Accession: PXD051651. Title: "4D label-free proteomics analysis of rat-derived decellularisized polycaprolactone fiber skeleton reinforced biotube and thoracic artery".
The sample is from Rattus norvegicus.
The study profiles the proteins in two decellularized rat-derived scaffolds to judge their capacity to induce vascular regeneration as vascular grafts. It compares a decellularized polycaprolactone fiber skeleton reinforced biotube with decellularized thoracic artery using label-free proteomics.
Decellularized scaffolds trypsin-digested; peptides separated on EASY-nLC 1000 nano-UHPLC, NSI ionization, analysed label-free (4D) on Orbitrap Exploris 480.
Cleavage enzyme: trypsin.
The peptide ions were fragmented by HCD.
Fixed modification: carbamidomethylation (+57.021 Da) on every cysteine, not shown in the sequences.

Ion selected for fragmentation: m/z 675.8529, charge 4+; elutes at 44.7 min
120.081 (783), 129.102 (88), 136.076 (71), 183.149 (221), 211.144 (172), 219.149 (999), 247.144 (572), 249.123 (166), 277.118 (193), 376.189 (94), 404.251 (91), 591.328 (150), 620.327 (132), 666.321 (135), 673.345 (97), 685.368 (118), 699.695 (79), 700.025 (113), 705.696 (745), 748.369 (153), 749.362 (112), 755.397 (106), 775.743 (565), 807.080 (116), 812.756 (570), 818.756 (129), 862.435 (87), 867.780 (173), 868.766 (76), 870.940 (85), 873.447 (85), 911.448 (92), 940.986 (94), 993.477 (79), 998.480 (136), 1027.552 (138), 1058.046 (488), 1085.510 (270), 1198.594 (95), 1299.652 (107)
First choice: VFEPLPHENKPLTLSSYQTDKEK
Reliability: 0.99
Runners-up: none close
Formula: C122H190N30O39
Precursor mass error: +0.7 ppm
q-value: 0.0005
From protein: Cystatin-B (Cstb, P01041)
Protein's organism: Rattus norvegicus
Neutral mass: 2699.382 Da
Order taken from the database: P4-L5, E8-K10, P11-L12, Y17-Q18, T19-D20, K21-K23
Assigned peaks: immonium F = 120.081, y1-H2O = 129.102, immonium Y = 136.076, internal PL-CO = 183.149, internal PL = 211.144, a2 = 219.149, b2 = 247.144, internal FE-CO = 249.123, internal FE = 277.118, b3 = 376.189, y3 = 404.251, y5 = 620.327, y17 3+ = 673.345, y18 3+ = 705.696, y13 2+ = 755.397, y20 3+ = 775.743, y21 3+ = 818.756, y22 3+ = 867.780, y7 = 911.448, y16 2+ = 940.986, y8 = 998.480, y18 2+ = 1058.046, y9 = 1085.510, y10 = 1198.594, y11 = 1299.652